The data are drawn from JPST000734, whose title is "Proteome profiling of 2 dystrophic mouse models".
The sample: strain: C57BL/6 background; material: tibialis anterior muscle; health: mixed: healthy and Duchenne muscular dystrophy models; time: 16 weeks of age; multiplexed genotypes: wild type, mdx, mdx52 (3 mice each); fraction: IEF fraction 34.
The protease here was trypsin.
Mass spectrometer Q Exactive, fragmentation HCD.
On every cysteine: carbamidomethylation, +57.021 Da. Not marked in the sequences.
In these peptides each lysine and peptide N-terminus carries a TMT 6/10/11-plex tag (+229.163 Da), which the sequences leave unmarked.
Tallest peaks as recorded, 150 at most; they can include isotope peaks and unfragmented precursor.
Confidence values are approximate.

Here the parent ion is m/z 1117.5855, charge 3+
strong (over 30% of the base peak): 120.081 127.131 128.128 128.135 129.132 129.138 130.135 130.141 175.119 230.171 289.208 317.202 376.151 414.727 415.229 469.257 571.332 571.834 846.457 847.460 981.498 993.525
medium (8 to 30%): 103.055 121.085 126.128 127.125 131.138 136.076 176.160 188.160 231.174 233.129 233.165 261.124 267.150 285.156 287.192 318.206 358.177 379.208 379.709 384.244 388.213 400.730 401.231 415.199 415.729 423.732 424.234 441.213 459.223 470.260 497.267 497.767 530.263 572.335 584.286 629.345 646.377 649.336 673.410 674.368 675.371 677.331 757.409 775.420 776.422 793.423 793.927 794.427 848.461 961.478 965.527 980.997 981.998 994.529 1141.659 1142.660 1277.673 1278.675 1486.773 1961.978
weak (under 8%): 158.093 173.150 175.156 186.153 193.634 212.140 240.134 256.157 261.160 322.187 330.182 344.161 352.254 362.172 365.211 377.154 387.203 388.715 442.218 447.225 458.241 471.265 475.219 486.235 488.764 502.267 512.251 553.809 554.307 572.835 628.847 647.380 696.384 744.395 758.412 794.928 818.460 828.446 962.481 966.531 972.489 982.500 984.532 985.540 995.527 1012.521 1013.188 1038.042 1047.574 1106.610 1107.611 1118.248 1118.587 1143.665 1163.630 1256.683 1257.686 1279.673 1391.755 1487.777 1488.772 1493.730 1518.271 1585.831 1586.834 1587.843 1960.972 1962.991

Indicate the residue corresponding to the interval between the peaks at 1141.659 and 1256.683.
Observed difference: 115.024. Matching residue: aspartate (D). Residue mass: 115.027.

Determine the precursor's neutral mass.
By the relation M = (m/z − 1.00728) × 3, M is 3349.735 Da.

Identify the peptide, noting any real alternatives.
SPPYTAFLGNLPYDVTEDSIKDFFR
Confidence in the match: secure
Close rivals: none

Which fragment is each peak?
230.171 cleaved tag, 120.081 imm. F, 469.257 y3, 317.202 b1, 846.457 b6, 129.132 reporter, 571.834 y7²⁺ 13C, 571.332 y7²⁺, 376.151 internal PYD, 130.135 reporter, 289.208 a1, 981.498 y14²⁺ 13C, 130.141 reporter, 128.128 reporter, 847.460 b6 13C, 993.525 b7, 175.119 y1, 127.131 reporter, 129.138 reporter, 128.135 reporter, 233.129 internal PY-CO, 470.260 y3 13C, 127.125 reporter, 994.529 b7 13C, 136.076 imm. Y, 981.998 y14²⁺ 13C2, 131.138 reporter, 674.368 b4, 980.997 y14²⁺, 775.420 b5, 793.927 y11²⁺ 13C, 572.335 y7²⁺ 13C2, 793.423 y11²⁺, 1141.659 y7, 757.409 b5-H2O, 126.128 reporter, 1142.660 y7 13C, 285.156 internal LGN, 530.263 internal PPYTA, 1278.675 b10 13C, 776.422 b5 13C, 677.331 internal PPYTAF, 673.410 internal DSIK, 358.177 internal PPY, 1277.673 b10, 261.124 internal PY, 848.461 b6 13C2, 318.206 b1 13C, 1961.978 y14 13C, 459.223 internal PPYT, 794.427 y11²⁺ 13C2, 1486.773 y10, 646.377 a4, 233.165 internal FL-CO, 231.174 cleaved tag 13C, 675.371 b4 13C, 584.286 y4, 965.527 a7, 121.085 imm. F 13C, 377.154 internal PYD 13C, 344.161 internal PYT-H2O, 322.187 y2, 818.460 a6, 828.446 b6-H2O, 1106.610 b8, 261.160 internal FL, 1487.777 y10 13C, 995.527 b7 13C2, 1960.972 y14, 1586.834 y11 13C, 1256.683 y8, 158.093 y1-NH3, 1962.991 y14 13C2, 628.847 y8²⁺, 1163.630 b9, 982.500 y14²⁺ 13C3, 1107.611 b8 13C, 572.835 y7²⁺ 13C3, 647.380 a4 13C, 1257.686 y8 13C, 1488.772 y10 13C2, 471.265 y3 13C2, 1143.665 y7 13C2, 758.412 b5-H2O 13C, 1587.843 y11 13C2, 1279.673 b10 13C2, 966.531 a7 13C, 1585.831 y11, 475.219 internal PYDV, 794.928 y11²⁺ 13C3, 972.489 y14-NH3²⁺, 362.172 internal PYT

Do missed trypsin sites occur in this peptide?
1 missed: after K21.

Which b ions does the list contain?
b1, b4, b5, b6, b7, b8, b9 and b10.

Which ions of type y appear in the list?
y1, y2, y3, y4, y7, y8, y10, y11 and y14.

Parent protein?
Eukaryotic translation initiation factor 4B (Eif4b, Q8BGD9), residues 93 to 117.